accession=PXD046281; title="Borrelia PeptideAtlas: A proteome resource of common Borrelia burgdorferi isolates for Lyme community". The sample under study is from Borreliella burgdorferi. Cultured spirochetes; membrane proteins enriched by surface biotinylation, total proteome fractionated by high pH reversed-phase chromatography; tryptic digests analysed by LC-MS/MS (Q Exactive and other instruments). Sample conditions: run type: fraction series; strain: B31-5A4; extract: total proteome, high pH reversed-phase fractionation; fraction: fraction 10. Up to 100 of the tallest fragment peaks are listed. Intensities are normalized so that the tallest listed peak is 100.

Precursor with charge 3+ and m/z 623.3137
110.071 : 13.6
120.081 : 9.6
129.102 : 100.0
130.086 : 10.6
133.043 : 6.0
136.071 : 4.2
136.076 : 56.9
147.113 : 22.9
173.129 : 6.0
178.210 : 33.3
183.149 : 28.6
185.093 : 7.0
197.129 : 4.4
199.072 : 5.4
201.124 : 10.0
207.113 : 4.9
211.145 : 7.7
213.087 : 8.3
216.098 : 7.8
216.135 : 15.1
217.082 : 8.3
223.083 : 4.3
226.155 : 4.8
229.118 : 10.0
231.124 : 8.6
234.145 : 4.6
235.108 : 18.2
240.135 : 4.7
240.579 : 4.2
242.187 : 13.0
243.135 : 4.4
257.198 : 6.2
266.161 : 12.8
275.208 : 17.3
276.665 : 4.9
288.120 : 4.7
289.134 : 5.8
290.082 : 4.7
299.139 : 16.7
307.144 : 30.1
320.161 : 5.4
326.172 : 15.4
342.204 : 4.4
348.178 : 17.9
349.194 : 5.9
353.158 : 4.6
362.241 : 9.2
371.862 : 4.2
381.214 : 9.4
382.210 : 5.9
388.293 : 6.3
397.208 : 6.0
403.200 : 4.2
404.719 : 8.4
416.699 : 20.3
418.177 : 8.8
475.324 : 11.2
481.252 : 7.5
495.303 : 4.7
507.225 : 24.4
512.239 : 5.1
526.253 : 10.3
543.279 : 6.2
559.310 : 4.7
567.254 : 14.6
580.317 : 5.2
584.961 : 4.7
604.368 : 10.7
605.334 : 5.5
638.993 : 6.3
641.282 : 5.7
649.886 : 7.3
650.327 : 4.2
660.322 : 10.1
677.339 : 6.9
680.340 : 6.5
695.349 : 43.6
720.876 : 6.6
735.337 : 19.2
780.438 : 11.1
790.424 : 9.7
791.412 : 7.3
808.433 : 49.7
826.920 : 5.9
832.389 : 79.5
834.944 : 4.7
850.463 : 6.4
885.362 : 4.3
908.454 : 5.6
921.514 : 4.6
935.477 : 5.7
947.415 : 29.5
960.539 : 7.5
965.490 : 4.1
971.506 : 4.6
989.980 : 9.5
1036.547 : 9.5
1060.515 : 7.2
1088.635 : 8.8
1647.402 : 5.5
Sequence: KHTNVDIIDPLDAEC[+57.0215]K
Confidence: high
Modifications: carbamidomethylation on C15; Elemental formula: C79H130N22O28S; Theoretical neutral mass: 1866.9146 Da; Matched intensity: 51%; Precursor neutral mass: 1866.919 Da
Peaks accounted for:
m/z 147.113: y1+
m/z 307.144: y2+
m/z 507.225: y4+
m/z 735.337: y6+
m/z 832.389: y7+
m/z 416.699: y7++
m/z 947.415: y8+
m/z 266.161: b2+
m/z 481.252: b4+
m/z 580.317: b5+
m/z 695.349: b6+
m/z 348.178: b6++
m/z 808.433: b7+
m/z 404.719: b7++
m/z 921.514: b8+
m/z 1036.547: b9+
m/z 129.102: y1-H2O+
m/z 130.086: y1-NH3+
m/z 289.134: y2-H2O+
m/z 418.177: y3-H2O+
m/z 677.339: b6-H2O+
m/z 790.424: b7-H2O+
m/z 791.412: b7-NH3+
m/z 780.438: a7+
m/z 326.172: int(IDP)
m/z 342.204: int(DII)
m/z 353.158: int(HTN)
m/z 397.208: int(PLDA)
m/z 526.253: int(PLDAE)
m/z 110.071: H immonium
m/z 133.043: C(cam) immonium